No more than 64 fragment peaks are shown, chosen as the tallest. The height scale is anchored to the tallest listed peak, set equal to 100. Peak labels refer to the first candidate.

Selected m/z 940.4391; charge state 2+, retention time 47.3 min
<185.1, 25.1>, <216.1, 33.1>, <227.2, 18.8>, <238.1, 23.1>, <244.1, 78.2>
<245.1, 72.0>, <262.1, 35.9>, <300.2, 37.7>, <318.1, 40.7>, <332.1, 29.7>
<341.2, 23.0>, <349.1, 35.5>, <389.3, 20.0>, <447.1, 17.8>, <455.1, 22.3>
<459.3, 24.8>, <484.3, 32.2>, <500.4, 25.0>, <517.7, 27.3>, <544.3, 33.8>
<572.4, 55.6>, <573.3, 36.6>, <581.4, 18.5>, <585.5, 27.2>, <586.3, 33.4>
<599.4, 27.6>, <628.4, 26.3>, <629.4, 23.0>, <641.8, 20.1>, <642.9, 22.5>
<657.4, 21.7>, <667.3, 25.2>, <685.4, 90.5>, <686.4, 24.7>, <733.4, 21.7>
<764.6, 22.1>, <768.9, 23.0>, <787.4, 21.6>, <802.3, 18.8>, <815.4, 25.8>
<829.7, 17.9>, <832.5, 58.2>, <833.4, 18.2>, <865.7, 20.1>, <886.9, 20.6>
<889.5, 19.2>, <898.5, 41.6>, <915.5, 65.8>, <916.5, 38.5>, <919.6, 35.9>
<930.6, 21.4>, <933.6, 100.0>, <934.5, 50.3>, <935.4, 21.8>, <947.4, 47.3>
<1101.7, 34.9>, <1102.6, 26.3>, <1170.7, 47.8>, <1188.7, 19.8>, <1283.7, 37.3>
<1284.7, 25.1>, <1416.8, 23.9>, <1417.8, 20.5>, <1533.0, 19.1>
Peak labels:
262.1  y2 +QD
349.1  y3 +S
947.4  y9
572.4  b5
685.4  b6 +L
832.5  b7 +F
933.6  b8 +T
1101.7  b10 +PA
1188.7  b11 +S
1416.8  b13 +ID
244.1  y2-H2O
332.1  y3-NH3
447.1  y4-NH3
667.3  b6-H2O
815.4  b7-NH3
915.5  b8-H2O
1170.7  b11-H2O
1283.7  b12-H2O
544.3  a5
657.4  a6
686.4  b6 13C
916.5  b8-H2O 13C
934.5  b8 13C
1102.6  b10 13C
1284.7  b12-H2O 13C
1417.8  b13 13C
Rank 1: LSYAHLFTPASIDDSQD (99%)
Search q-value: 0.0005
Taxon: Ruminiclostridium cellulolyticum

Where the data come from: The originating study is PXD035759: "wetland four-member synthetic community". Recorded for this sample: organism: Ruminiclostridium cellulolyticum + Desulfovibrio vulgaris + Methanospirillum hungatei + Methanosaeta concilii; strain: H10 + Hildenborough + JF-1 + GP6; material: cells (quad-culture cell pellet); medium: modified VM medium with 10 g/L cellulose. Protease: trypsin. These are HCD spectra acquired on LTQ Orbitrap Elite. Expect fragment mass errors of up to 0.5 m/z.